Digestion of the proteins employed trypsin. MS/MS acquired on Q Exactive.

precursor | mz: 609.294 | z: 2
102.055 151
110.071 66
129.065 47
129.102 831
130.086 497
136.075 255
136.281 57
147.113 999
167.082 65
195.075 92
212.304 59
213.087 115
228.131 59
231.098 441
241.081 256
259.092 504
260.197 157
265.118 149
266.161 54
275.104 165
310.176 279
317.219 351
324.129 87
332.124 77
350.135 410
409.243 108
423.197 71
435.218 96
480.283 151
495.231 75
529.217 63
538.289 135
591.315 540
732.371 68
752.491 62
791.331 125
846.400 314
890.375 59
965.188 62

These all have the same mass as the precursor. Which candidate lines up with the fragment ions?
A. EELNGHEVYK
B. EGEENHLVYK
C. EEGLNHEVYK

Choose A, EELNGHEVYK. A count of matched b and y ions gives 7 for A, 3 for B and 5 for C.

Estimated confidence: 0.99
Fragment ions:
m/z 102.055: a1
m/z 110.071: imm H
m/z 129.102: y1-H2O
m/z 130.086: y1-NH3
m/z 136.075: imm Y
m/z 147.113: y1
m/z 231.098: a2
m/z 241.081: b2-H2O
m/z 259.092: b2
m/z 310.176: y2
m/z 324.129: internal GHE
m/z 409.243: y3
m/z 423.197: internal GHEV
m/z 538.289: y4
m/z 732.371: y6
m/z 791.331: b7-H2O
m/z 846.400: y7